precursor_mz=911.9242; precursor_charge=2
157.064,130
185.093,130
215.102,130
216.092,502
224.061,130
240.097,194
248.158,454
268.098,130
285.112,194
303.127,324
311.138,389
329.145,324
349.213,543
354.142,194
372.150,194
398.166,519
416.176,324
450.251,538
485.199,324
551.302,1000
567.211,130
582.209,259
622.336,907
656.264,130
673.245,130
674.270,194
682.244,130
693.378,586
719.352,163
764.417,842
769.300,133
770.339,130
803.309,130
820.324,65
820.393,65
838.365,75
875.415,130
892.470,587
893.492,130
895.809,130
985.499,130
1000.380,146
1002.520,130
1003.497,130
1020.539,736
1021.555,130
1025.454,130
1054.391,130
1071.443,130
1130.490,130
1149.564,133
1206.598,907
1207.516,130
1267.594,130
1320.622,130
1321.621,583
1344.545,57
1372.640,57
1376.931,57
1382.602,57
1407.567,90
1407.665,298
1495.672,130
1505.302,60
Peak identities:
  551.30 y5
  622.34 y6
  1206.60 y12
  764.42 y8
  1020.54 y10
  892.47 y9
  693.38 y7
  349.21 y3
  450.25 y4
  398.17 b4-H2O
  248.16 y2
  311.14 b3-H2O
  303.13 internal TNS
  329.15 b3
  416.18 b4
  485.20 b5-H2O
  1407.67 y14
  674.27 b7
  1149.56 y11
  215.10 b2
  656.26 b7-H2O
  803.31 b8
  1002.52 y10-H2O
  1003.50 y10-NH3
  1130.49 b11
  1320.62 y13
Call: [+42.0106]-ATNSSNGEQQAAATTTTK (very high, 99%)
Modified residues: acetylation on the N-terminus; Molecular formula: C71H119N23O33; Error: -0.1 ppm; Matched intensity: 66%; Bonds covered: 15 of 17; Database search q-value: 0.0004; Residues the ladder does not order: A1-T2, T17-K18

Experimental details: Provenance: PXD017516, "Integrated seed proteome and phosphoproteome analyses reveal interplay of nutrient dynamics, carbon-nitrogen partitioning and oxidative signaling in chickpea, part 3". Biological source: Cicer arietinum. The peptides result from digestion with trypsin. Analysis was carried out on TripleTOF 6600.